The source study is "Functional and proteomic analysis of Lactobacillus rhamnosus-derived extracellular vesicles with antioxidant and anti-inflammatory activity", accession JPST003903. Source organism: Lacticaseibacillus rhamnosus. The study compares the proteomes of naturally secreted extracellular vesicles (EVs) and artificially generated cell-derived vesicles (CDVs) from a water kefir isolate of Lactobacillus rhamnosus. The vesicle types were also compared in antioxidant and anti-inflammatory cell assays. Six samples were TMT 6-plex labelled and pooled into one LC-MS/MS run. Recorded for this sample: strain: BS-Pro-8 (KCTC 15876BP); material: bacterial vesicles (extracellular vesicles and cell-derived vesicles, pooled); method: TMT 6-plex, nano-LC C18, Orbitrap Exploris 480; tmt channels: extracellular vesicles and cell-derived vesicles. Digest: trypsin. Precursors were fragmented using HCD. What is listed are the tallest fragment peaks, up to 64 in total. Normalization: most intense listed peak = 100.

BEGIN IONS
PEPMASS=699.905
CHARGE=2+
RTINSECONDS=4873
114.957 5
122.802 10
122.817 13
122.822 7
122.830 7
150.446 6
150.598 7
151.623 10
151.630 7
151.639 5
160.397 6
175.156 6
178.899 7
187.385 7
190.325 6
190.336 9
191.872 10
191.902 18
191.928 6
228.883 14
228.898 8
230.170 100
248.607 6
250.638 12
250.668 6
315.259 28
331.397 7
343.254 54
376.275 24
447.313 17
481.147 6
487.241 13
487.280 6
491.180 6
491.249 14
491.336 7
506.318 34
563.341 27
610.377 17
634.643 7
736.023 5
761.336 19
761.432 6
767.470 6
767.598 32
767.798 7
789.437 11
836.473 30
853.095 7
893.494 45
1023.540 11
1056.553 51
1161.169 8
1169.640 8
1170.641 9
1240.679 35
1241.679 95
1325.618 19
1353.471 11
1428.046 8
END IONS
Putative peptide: [TMT6plex]-LYGPEYAK[TMT6plex] (confidence 99%)
Modified residues: a TMT 6/10/11-plex tag on the N-terminus and a TMT 6/10/11-plex tag on K8 | Chemical formula: C61[13C]8H105N11[15N]2O17 | Intensity explained: 45% | Stretches of unproven order: P4-E5
Peak assignments:
376.275: y1
447.313: y2
610.377: y3
836.473: y5
893.494: y6
1056.553: y7
343.254: b1
506.318: b2
563.341: b3
789.437: b5
1023.540: b7
315.259: a1
230.170: whole tag